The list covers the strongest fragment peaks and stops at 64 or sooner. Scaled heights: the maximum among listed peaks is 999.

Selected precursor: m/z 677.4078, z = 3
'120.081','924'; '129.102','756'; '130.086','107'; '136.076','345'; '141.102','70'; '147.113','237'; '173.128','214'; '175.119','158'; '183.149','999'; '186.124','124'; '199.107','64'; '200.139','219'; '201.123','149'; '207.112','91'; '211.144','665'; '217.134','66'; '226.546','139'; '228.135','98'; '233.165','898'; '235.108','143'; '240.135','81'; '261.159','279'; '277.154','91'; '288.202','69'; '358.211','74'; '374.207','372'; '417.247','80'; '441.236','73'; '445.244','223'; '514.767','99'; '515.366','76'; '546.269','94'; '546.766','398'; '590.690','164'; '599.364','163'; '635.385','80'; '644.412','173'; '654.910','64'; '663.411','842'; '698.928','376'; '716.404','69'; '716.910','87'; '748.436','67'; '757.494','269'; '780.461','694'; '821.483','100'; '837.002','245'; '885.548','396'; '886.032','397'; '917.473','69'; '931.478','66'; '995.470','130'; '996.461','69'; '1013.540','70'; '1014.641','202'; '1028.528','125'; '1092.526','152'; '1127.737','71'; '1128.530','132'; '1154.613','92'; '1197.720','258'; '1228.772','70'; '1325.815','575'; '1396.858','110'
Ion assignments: {"120.081": "F immonium", "129.102": "y1-H2O", "130.086": "y1-NH3", "136.076": "Y immonium", "147.113": "y1", "183.149": "PL-CO internal", "199.107": "PT internal", "200.139": "y3-NH3++", "207.112": "YA-CO internal", "211.144": "PL internal", "233.165": "a2", "235.108": "YA internal", "261.159": "b2", "277.154": "LY internal", "358.211": "b3", "374.207": "PLY internal", "441.236": "PTIE internal", "445.244": "PLYA internal", "515.366": "y4", "590.690": "y15+++", "644.412": "y5", "663.411": "y11++", "698.928": "y12++", "757.494": "y6", "780.461": "y13++", "837.002": "y14++", "1014.641": "y8", "1228.772": "y10", "1325.815": "y11", "1396.858": "y12"}
Putative peptide: IFPLYAPTIEKIEVLRK [firm, 99%]
PTMs: none | Elemental formula: C98H160N22O24 | Monoisotopic mass: 2029.1976 Da | Precursor mass error: +2.0 ppm | Share of listed intensity explained: 70% | Protein match: Large ribosomal subunit protein bL19 (rplS, H9UBZ5) | Protein positions: 75-91 | Organism: Fervidobacterium pennivorans | Stretches of unproven order: I1-F2, T8-I9, E10-K11, V14-R16

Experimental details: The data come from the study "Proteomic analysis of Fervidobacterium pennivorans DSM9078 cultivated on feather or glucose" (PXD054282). This one is from Fervidobacterium pennivorans DSM 9078. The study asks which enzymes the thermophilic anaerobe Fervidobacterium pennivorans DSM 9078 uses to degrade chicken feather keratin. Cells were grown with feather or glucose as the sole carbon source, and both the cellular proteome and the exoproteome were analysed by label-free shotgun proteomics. Experimental condition: strain: DSM 9078; genome: CP003260. Digestion of the proteins employed trypsin. Acquired on Orbitrap Exploris 480.